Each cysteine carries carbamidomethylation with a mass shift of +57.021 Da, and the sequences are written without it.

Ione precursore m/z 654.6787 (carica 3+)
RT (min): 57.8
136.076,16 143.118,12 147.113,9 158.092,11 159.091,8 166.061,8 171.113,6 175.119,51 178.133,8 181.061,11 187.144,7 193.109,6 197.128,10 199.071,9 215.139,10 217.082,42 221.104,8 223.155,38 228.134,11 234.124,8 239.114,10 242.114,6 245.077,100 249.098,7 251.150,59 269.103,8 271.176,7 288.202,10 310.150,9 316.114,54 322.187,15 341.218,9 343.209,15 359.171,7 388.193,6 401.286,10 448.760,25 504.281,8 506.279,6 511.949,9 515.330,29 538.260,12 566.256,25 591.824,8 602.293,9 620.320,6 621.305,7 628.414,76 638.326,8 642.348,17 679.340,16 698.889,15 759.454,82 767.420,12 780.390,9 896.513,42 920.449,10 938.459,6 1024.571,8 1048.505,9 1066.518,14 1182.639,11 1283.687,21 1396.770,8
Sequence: DEALHLTGTQHMLNLLR
Confidence: near certain, 99%
Modifications: none
Formula: C84H140N26O26S
Precursor error: -0.5 ppm
Species: Escherichia coli
Measured neutral mass: 1961.014 Da
Order taken from the database: D1-E2, G8-T9
Fragment annotation: 245.077: b2, 759.454: y6, 628.414: y5, 251.150: int(LH), 316.114: b3, 175.119: y1, 217.082: a2, 896.513: y7, 223.155: int(LH-CO), 515.330: y4, 448.760: y7 2+, 566.256: b5, 1283.687: y11, 642.348: y11 2+, 679.340: b6, 698.889: y12 2+, 322.187: int(ALH), 1066.518: b10, 538.260: a5, 767.420: y13 2+, 228.134: int(LN), 1182.639: y10, 158.092: y1-NH3, 288.202: y2, 920.449: b9-H2O, 197.128: int(LT-H2O), 215.139: int(LT), 401.286: y3, 341.218: int(LNL), 602.293: b11 2+, 1048.505: b10-H2O, 780.390: b7, 1396.770: y12, 1024.571: y8, 504.281: y8-NH3 2+, 591.824: y10 2+, 359.171: int(MLN), 187.144: int(LT-CO), 271.176: y2-NH3, 938.459: b9

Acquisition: Taxon: Escherichia coli. The proteins had been digested by trypsin. For these measurements the instrument was Q Exactive and fragmentation was done by HCD.